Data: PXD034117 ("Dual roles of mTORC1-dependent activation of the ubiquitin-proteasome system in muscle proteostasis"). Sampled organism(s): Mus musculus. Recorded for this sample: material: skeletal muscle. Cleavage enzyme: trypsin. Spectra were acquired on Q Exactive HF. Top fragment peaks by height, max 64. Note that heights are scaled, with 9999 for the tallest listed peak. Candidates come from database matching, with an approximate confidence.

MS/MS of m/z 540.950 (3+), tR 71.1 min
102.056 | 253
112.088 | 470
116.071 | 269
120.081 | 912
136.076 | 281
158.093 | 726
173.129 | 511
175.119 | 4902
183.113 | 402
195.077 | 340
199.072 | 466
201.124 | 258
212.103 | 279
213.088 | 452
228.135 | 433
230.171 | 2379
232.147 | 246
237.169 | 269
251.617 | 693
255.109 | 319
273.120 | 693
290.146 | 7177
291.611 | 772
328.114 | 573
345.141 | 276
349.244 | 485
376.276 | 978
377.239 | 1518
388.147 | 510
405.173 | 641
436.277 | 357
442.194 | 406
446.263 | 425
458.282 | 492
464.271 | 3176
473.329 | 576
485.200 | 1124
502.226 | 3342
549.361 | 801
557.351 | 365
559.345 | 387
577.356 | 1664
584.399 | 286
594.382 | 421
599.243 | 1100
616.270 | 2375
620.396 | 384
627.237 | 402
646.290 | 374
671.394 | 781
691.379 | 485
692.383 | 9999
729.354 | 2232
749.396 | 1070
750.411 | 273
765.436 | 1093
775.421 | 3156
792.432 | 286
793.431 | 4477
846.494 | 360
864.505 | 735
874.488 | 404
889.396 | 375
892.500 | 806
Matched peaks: 112.088 is imm R-NH3, 120.081 is imm F, 158.093 is y1-NH3, 173.129 is internal SL-CO, 175.119 is y1, 183.113 is internal SL-H2O, 201.124 is internal SL, 212.103 is internal NP, 213.088 is internal PD, 228.135 is internal IN, 230.171 is cleaved tag, 251.617 is y4(2+), 273.120 is y2-NH3, 290.146 is y2, 328.114 is internal PDD, 349.244 is a1, 377.239 is b1, 388.147 is y3-NH3, 405.173 is y3, 436.277 is a2, 446.263 is b2-H2O, 464.271 is b2, 485.200 is y4-NH3, 502.226 is y4, 549.361 is a3, 559.345 is b3-H2O, 577.356 is b3, 599.243 is y5-NH3, 616.270 is y5, 692.383 is b4, 729.354 is y6, 765.436 is a5, 775.421 is b5-H2O, 793.431 is b5, 864.505 is a6, 874.488 is b6-H2O, 892.500 is b6
Best candidate: [+229.1629]-FSLDTVINPDDR (confidence 90%)
Theoretical neutral mass: 1619.8358 Da; Cleavages seen: 11 of 11; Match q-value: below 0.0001; Protein's organism: Mus musculus; Neutral mass: 1619.828 Da; Residues whose order the peaks leave open: none